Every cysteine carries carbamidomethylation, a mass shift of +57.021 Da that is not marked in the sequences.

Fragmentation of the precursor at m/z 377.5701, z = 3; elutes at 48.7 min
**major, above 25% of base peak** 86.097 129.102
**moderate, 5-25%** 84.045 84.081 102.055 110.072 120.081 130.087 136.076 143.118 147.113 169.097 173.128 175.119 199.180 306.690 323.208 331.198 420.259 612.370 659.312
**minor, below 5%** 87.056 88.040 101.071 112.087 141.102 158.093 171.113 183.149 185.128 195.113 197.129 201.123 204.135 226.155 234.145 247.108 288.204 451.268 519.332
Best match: KPPPVPALPSK 0.99
PTMs: none | Chemical formula: C54H91N13O13 | Matched intensity: 63% | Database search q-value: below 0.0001 | From protein: E3 ubiquitin/ISG15 ligase TRIM25 (TRIM25, Q14258) | Protein positions: 392-402 | Neutral mass: 1129.688 Da | Residues the ladder does not order: K1-P2, P6-L8
Identified fragments: 86.097 immonium L/I | 129.102 y1-H2O | 84.081 immonium K-NH3 | 147.113 y1 | 331.198 y3 | 130.087 y1-NH3 | 323.208 b3 | 420.259 b4 | 306.690 y6(2+) | 612.370 y6 | 169.097 int. PA | 519.332 b5 | 185.128 int. AL | 197.129 int. PV | 141.102 int. PA-CO | 195.113 int. PP | 234.145 y2 | 226.155 b2

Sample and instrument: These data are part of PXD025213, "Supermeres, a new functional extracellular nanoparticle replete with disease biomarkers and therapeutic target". Species of origin: Homo sapiens. enzyme=trypsin. These are HCD spectra acquired on Q Exactive Plus.